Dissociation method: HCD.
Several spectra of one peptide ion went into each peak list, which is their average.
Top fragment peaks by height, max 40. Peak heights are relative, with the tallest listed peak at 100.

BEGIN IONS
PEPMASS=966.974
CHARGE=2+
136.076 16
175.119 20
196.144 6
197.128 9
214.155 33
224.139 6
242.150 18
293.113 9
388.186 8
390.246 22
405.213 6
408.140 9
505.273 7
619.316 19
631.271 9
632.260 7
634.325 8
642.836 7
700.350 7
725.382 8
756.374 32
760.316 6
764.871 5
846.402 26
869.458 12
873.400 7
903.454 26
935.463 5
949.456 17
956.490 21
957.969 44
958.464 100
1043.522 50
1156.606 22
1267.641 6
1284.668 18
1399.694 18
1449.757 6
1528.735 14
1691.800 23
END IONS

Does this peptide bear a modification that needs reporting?
Negative.

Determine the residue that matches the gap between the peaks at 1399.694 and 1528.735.
The residue mass of glutamate (E) is 129.043, which matches the gap of 129.041.

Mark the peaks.
175.12 -> y1, 390.25 -> y3, 505.27 -> y4, 619.32 -> y5, 756.37 -> y6, 869.46 -> y7, 956.49 -> y8, 1043.52 -> y9, 1156.61 -> y10, 1284.67 -> y11, 642.84 -> y11++, 1399.69 -> y12, 700.35 -> y12++, 1528.74 -> y13, 764.87 -> y13++, 1691.80 -> y14, 846.40 -> y14++, 242.15 -> b2, 405.21 -> b3, 1267.64 -> y11-NH3, 634.33 -> y11-NH3++, 224.14 -> b2-H2O, 388.19 -> b3-NH3, 631.27 -> b5-H2O, 632.26 -> b5-NH3, 760.32 -> b6-NH3, 873.40 -> b7-NH3, 214.16 -> a2, 957.97 -> precursor-H2O++, 958.46 -> precursor-NH3++, 293.11 -> internal YE, 408.14 -> internal YED, 136.08 -> imm. Y

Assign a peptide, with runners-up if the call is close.
QIYEDQLSSLHNDSKR, probability 0.99

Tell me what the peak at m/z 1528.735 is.
The identity of the m/z 1528.735 peak is y13: the last 13 residues (EDQLSSLHNDSKR), charge 1+.